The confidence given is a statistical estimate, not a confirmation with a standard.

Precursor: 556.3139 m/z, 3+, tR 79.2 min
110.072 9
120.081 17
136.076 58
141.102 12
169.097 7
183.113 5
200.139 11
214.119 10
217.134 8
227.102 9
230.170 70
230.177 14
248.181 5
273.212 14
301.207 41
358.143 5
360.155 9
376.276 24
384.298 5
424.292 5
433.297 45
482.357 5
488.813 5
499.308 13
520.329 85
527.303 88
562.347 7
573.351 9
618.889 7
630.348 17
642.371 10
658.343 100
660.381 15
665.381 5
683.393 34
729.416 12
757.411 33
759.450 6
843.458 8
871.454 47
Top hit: (tmt)-APEMVNLYSGK(tmt)
Probability: 0.99
PTMs: a TMT 6/10/11-plex tag on the N-terminus and a TMT 6/10/11-plex tag on K11
Monoisotopic mass: 1665.9166 Da
Share of listed intensity explained: 80%
Bond coverage: 9 of 10
Protein: AP2-associated protein kinase 1 (AAK1, Q2M2I8)
Residues: 227-237
Organism: Homo sapiens
Order not shown by the fragments: P2-E3
Annotated peaks:
110.072 9 ?
120.081 17 ?
136.076 58 imm(Y)
141.102 12 ?
169.097 7 ?
183.113 5 ?
200.139 11 ?
214.119 10 int VN
217.134 8 ?
227.102 9 int PE
230.170 70 tag ion
230.177 14 ?
248.181 5 ?
273.212 14 a1
301.207 41 b1
358.143 5 int PEM
360.155 9 ?
376.276 24 y1
384.298 5 ?
424.292 5 ?
433.297 45 y2
482.357 5 ?
488.813 5 ?
499.308 13 a3
520.329 85 y3
527.303 88 b3
562.347 7 ?
573.351 9 ?
618.889 7 ?
630.348 17 a4
642.371 10 ?
658.343 100 b4
660.381 15 ?
665.381 5 y4-H2O
683.393 34 y4
729.416 12 a5
757.411 33 b5
759.450 6 ?
843.458 8 a6
871.454 47 b6

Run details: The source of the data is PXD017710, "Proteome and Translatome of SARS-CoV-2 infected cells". Organism(s): Homo sapiens. Sample conditions: run type: fraction series; material: cells; fraction: 5. Protease: trypsin. Acquisition: HCD on Q Exactive HF.